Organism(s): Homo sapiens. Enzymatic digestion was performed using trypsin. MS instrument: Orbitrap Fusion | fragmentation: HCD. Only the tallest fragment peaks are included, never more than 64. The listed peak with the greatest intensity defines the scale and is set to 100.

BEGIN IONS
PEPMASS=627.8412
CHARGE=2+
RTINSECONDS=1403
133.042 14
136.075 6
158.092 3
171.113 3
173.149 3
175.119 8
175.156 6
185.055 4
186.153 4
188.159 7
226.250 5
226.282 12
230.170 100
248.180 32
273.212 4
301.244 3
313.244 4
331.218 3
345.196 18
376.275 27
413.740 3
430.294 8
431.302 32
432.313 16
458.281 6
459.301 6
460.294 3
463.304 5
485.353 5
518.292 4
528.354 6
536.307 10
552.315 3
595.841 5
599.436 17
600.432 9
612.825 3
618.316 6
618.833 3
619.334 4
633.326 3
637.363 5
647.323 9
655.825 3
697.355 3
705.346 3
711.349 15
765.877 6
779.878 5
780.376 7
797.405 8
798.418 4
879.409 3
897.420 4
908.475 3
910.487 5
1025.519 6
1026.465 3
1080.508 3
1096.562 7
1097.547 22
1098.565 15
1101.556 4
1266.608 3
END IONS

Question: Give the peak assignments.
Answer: 376.28 is y1 +K(tmt), 463.30 is y2 +S, 637.36 is y4 +SS, 797.41 is y5 +C(cam), 910.49 is y6 +I, 345.20 is b1 +(tmt)-D, 458.28 is b2 +I, 618.32 is b3 +C(cam), 705.35 is b4 +S, 879.41 is b6 +SS, 780.38 is y5-NH3, 430.29 is a2, 618.83 is parent-H2O(2+), 619.33 is parent-NH3(2+), 133.04 is imm(C(cam)), 230.17 is cleaved tag

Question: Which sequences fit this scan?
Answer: (tmt)-DIC(cam)SSSK(tmt) [99%]